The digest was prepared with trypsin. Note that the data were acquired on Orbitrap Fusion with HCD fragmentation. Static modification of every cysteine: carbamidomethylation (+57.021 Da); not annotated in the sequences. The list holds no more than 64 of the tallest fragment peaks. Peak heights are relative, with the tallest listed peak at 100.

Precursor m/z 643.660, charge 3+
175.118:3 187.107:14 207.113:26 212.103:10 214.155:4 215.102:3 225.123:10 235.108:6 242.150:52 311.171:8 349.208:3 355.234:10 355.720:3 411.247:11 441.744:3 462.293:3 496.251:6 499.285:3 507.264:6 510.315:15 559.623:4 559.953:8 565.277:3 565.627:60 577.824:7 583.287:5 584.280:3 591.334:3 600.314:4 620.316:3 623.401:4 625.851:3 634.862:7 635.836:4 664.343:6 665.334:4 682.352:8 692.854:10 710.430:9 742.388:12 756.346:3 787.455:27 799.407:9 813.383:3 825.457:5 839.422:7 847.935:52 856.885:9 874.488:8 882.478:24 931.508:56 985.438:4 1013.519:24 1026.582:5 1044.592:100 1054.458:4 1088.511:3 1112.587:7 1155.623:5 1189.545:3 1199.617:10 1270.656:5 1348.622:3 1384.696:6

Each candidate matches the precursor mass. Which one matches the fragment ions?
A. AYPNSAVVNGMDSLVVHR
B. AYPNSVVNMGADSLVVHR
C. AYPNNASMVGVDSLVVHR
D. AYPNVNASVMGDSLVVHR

Candidate D: AYPNVNASVMGDSLVVHR.

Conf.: 99%
Identified fragments: 175.118 [y1], 207.113 [a2], 235.108 [b2], 311.171 [internal-PNV], 355.720 [y6²⁺], 411.247 [y3], 441.744 [y8²⁺], 496.251 [internal-PNVNA], 507.264 [y9²⁺], 510.315 [y4], 565.627 [y16³⁺], 583.287 [internal-PNVNAS], 600.314 [y11²⁺], 623.401 [y5], 635.836 [y12²⁺], 692.854 [y13²⁺], 710.430 [y6], 742.388 [y14²⁺], 799.407 [y15²⁺], 825.457 [y7], 839.422 [y16-NH3²⁺], 847.935 [y16²⁺], 882.478 [y8], 1013.519 [y9], 1112.587 [y10], 1199.617 [y11], 1270.656 [y12], 1384.696 [y13]